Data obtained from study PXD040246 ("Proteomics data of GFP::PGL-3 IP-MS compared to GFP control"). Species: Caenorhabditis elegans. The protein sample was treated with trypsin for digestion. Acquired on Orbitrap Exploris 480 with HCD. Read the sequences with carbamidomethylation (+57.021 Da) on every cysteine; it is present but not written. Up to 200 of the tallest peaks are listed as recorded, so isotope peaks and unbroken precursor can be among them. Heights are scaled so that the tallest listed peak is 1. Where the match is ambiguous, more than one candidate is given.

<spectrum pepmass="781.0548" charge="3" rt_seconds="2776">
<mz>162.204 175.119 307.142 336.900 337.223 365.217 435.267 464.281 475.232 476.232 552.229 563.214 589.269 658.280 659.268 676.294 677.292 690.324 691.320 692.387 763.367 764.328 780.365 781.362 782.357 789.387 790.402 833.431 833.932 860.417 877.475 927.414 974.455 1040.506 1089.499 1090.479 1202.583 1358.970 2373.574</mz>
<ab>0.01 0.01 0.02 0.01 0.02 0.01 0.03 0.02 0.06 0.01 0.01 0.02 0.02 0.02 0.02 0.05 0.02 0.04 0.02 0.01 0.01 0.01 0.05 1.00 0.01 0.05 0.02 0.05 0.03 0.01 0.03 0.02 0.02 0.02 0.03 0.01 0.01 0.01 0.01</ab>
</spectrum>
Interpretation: ATEM(ox)NIPPGIVLDNAVTNPACK, probability 99%
PTMs: oxidation on M4; Monoisotopic mass: 2340.1454 Da; Error: -1.2 ppm; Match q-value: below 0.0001; Protein match: Argonaute protein wago-1 (wago-1, Q21770); Protein's organism: Caenorhabditis elegans; Observed mass: 2340.143 Da
Peak assignments: {"475.232": "y4", "676.294": "b6", "833.431": "y16^2", "789.387": "y7", "690.324": "y6", "833.932": "y16^2 13C", "1089.499": "y10", "589.269": "y5", "307.142": "y2", "464.281": "internal PPGIV", "974.455": "y9", "1040.506": "b10", "677.292": "b6 13C", "927.414": "b9", "658.280": "b6-H2O", "659.268": "b6-NH3", "563.214": "b5", "476.232": "y4 13C", "860.417": "y8", "1202.583": "y11", "365.217": "internal IPPG"}